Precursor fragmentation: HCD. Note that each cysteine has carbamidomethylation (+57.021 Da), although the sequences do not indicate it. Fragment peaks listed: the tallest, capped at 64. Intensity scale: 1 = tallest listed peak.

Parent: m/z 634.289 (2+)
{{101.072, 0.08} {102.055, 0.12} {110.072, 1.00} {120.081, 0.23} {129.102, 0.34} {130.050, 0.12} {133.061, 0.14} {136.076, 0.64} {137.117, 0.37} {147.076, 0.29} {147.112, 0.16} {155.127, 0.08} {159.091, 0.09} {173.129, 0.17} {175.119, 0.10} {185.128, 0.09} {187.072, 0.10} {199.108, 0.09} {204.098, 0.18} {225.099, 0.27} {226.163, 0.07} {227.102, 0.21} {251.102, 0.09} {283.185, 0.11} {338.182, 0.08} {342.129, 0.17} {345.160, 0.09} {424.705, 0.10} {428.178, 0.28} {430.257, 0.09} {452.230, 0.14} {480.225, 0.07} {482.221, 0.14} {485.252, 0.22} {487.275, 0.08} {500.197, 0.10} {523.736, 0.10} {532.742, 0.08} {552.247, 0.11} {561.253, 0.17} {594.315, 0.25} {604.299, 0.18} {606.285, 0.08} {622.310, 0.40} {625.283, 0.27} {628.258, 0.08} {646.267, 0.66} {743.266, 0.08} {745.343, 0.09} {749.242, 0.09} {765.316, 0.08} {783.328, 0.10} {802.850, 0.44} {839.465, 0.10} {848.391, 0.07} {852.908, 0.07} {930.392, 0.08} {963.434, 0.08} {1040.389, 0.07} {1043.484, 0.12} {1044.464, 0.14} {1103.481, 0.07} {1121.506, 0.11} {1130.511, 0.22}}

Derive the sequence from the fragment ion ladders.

Precursor (2+) at m/z 634.289: neutral mass 1266.563 Da.

Starting from water plus a proton (19.018), the y series reads from the C-terminus:
y1 147.076: +128.058 = Q
y2 204.098: +57.022 = G
y ion 646.267: +442.169 = a gap (residues unknown)
y ion 783.328: +137.061 = H
y ion 930.392: +147.064 = F
y ion 1043.484: +113.092 = L/I
y ion 1130.511: +87.027 = S
Taking the last y ion from MH+ leaves 137.06 = H

Reading from the N-terminal end, the b series starts at a proton (1.007):
b2 225.099: +224.092 = tentatively H + S, order unknown
b3 338.182: +113.083 = L/I
b4 485.252: +147.070 = F
b5 622.310: +137.058 = H
b ion 963.434: +341.124 = a gap (residues unknown)
b ion 1121.506: +158.072 = tentatively A + S, or G + T, order unknown
From the last b ion up to MH+ less water: 128.05 = Q

From b 963.434, y 204.098 and the neutral mass: 101.05 = T

The steps fix HSLFH(341.124 Da)TGQ, where a mass stands for residues that they leave open. I and L are not distinguished.

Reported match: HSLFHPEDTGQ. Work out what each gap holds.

Gap 341.124 -> PED (341.122)
The peptide's calculated mass is 1266.563 Da.

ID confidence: very strong
Peak labels: [(110.072, "imm. H"), (646.267, "y6"), (622.310, "b5"), (147.076, "y1"), (225.099, "b2"), (625.283, "precursor-H2O++"), (594.315, "a5"), (120.081, "imm. F"), (485.252, "b4"), (1130.511, "y10"), (227.102, "internal PE"), (204.098, "y2"), (604.299, "b5-H2O"), (561.253, "b10++"), (342.129, "internal PED"), (482.221, "b8++"), (1043.484, "y9"), (130.050, "y1-NH3"), (102.055, "imm. E"), (1121.506, "b10"), (552.247, "b10-H2O++"), (424.705, "b7++"), (523.736, "b9-H2O++"), (187.072, "y2-NH3"), (783.328, "y7"), (500.197, "internal PEDTG"), (199.108, "internal PE-CO"), (338.182, "b3"), (930.392, "y8"), (532.742, "b9++"), (765.316, "y7-H2O"), (101.072, "imm. Q"), (628.258, "y6-H2O"), (963.434, "b8"), (1103.481, "b10-H2O")]